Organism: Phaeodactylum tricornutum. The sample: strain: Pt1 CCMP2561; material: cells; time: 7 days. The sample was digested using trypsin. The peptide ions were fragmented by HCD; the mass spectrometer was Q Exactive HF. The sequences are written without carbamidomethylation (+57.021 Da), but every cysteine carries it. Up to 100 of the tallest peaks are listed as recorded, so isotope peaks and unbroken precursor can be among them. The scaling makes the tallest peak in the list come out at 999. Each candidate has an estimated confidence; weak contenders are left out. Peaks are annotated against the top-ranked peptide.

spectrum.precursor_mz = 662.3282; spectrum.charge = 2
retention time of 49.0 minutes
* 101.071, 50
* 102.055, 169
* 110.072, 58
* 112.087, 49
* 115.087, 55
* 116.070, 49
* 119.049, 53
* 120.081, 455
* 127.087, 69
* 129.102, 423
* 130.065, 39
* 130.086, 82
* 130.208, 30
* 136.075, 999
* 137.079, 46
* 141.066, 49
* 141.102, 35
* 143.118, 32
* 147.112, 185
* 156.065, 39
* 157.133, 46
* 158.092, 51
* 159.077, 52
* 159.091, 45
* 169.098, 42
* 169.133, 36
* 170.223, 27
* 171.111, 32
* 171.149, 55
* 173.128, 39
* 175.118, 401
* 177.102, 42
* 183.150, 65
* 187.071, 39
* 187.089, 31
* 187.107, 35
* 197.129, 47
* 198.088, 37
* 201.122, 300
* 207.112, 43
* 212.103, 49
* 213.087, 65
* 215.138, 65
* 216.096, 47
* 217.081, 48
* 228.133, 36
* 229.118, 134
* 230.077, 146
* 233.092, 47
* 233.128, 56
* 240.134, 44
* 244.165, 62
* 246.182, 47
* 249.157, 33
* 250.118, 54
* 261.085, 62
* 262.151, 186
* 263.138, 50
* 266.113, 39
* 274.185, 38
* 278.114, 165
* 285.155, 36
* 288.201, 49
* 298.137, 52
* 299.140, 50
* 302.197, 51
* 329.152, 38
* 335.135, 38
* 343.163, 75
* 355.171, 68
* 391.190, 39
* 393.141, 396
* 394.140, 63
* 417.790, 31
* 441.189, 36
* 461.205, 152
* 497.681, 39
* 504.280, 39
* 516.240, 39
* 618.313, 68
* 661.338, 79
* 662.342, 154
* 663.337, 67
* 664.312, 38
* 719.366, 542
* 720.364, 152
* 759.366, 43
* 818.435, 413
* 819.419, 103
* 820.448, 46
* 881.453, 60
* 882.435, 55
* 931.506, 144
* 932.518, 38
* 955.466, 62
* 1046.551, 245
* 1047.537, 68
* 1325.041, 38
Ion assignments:
175.118: y1
262.151: y2
391.190: y3
504.280: y4
618.313: y5
719.366: y6
818.435: y7
931.506: y8
1046.551: y9
278.114: b2
393.141: b3
158.092: y1-NH3
261.085: b2-NH3
250.118: a2
173.128: int VT-CO
198.088: int TN-H2O
201.122: int VT
216.096: int TN
217.081: int ES
228.133: int NL
229.118: int DL
230.077: int ND
343.163: int NDL
102.055: imm E
112.087: imm R-NH3
136.075: imm Y
137.079: imm Y iso1
720.364: y6 iso1
932.518: y8 iso1
Matches:
1. YNDLVTNLESR	99%
Mass error: -3.6 ppm | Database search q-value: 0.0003 | Neutral mass: 1322.642 Da | Stretches of unproven order: Y1-N2